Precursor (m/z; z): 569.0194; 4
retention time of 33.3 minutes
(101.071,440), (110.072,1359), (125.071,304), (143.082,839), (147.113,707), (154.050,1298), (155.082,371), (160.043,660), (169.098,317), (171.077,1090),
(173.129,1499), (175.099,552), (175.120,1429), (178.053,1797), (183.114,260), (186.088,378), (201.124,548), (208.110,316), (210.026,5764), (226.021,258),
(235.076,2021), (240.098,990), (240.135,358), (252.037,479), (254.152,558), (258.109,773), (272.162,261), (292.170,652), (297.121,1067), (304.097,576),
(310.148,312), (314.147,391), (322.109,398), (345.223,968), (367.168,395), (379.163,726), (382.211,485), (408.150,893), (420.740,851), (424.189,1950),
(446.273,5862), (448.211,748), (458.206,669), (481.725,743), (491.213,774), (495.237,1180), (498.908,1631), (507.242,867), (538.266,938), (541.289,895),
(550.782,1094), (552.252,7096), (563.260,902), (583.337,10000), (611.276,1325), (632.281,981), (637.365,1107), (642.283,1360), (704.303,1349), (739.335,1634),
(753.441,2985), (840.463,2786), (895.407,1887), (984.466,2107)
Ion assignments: 101.071 [immonium Q] | 110.072 [immonium H] | 171.077 [b2-CH4SO] | 175.120 [y1] | 235.076 [b2] | 254.152 [internal SLA-H2O] | 258.109 [b3-CH4SO] | 272.162 [internal SLA] | 292.170 [y5++] | 304.097 [b3-H2O] | 322.109 [b3] | 345.223 [y3] | 420.740 [y8++] | 446.273 [y4] | 583.337 [y5] | 753.441 [y7]
Call: SM[+15.9949]SLAAQDHSSAGSSSGLHTGLR (0.90)
Modified residues: oxidation on M2
Formula: C90H149N31O36S
Precursor error: -0.8 ppm
Backbone bonds with an ion: 8 of 22
From protein: DUF676 domain-containing protein (CHLRE_05g233850v5, A0A2K3DRS6)
Taxon: Chlamydomonas reinhardtii
Order taken from the database: S1-M2, L4-S15, G17-L18, G21-L22

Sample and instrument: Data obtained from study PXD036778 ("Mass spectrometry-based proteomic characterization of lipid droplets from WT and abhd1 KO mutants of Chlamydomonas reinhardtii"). Organism: Chlamydomonas reinhardtii. Enzymatic digestion was performed using trypsin. Which instrument? Q Exactive HF.